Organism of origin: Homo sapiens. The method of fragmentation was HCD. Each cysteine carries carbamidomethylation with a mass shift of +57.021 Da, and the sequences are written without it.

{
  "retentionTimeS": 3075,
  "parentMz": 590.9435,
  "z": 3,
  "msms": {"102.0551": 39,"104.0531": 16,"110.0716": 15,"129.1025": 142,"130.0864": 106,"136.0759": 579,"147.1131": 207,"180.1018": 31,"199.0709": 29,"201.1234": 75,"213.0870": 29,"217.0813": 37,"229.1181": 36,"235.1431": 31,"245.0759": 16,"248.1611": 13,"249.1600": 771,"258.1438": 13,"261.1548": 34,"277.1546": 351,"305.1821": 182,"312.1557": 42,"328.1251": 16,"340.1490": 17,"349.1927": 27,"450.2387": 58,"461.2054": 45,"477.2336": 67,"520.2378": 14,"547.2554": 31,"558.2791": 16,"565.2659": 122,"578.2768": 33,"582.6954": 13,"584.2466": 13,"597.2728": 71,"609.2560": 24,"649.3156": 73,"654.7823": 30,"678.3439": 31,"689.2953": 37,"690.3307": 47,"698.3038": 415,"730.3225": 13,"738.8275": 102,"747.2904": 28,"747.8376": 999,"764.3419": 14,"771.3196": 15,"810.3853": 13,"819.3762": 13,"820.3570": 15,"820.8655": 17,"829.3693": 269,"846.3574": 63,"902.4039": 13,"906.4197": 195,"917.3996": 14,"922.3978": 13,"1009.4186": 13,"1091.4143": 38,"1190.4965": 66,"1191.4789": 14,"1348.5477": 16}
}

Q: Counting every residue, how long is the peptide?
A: 17 residues in total.

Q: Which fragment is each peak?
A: y1 +K at 147.1131 | y2 +T at 248.1611 | y3 +G at 305.1821 | y5 +GD at 477.2336 | y7 +AT at 649.3156 | y8 +D at 764.3419 | y13²⁺ at 654.7823 | y14²⁺ +S at 698.3038 | y15²⁺ +V at 747.8376 | y16²⁺ +Y at 829.3693 | b2 +LY at 277.1546 | b5 +VSD at 578.2768 | b11²⁺ at 597.2728 | y1-H2O at 129.1025 | y1-NH3 at 130.0864 | y14-H2O²⁺ at 689.2953 | y15-H2O²⁺ at 738.8275 | y16-H2O²⁺ at 820.3570 | a2 at 249.1600 | imm E at 102.0551 | imm Y at 136.0759 | y16-H2O²⁺ iso1 at 820.8655

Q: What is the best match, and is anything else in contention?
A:
1. LYVSDREGSDATGDGTK (very strong)

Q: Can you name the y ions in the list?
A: y1, y2, y3, y5, y7, y8, y13, y14, y15 and y16.

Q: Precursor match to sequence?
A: The calculated m/z equals 590.9429; accordingly, the error equals +1.1 ppm.